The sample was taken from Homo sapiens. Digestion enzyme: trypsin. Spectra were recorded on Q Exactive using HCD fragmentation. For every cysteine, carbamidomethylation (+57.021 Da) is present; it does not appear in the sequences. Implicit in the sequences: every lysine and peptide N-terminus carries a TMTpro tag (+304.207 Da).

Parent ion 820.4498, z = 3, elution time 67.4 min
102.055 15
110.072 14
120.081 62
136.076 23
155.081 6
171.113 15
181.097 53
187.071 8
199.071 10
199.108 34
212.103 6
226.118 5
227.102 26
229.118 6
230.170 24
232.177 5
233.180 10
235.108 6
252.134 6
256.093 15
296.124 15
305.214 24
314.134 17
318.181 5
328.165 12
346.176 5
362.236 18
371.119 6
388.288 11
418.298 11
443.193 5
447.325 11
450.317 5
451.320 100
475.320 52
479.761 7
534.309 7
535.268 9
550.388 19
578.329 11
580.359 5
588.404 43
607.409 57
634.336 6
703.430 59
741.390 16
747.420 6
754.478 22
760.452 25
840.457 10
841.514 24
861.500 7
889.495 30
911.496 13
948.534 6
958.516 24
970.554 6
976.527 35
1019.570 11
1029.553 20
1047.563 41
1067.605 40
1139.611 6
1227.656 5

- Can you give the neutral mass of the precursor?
  Multiplying (m/z − 1.00728) by 3 gives a neutral mass of 2458.328 Da.

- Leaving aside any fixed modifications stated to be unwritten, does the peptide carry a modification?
  Nope.

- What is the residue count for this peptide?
  Residue count: 18.

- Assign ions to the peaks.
  451.320 → y1 +K
550.388 → y2 +V
607.409 → y3 +G
754.478 → y4 +F
841.514 → y5 +S
970.554 → y6 +E
1067.605 → y7 +P
534.309 → y7^2
362.236 → b1 +G
475.320 → b2 +I
588.404 → b3 +L
703.430 → b4 +D
760.452 → b5 +G
889.495 → b6 +E
976.527 → b7 +S
1047.563 → b8 +A
958.516 → b7-H2O
1029.553 → b8-H2O
1227.656 → b10-H2O
447.325 → a2
861.500 → a6
948.534 → a7
1019.570 → a8
171.113 → internal-PT-CO
181.097 → internal-PT-H2O
187.071 → internal-GE
199.108 → internal-PT
227.102 → internal-PE
229.118 → internal-LD
235.108 → internal-SF
296.124 → internal-PES-H2O
314.134 → internal-PES
328.165 → internal-PTF-H2O
346.176 → internal-PTF
102.055 → E immonium
120.081 → F immonium
305.214 → intact tag

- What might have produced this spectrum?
  GILDGESAPTFPESFGVK
Estimated probability: 0.99
Other possibilities: nothing close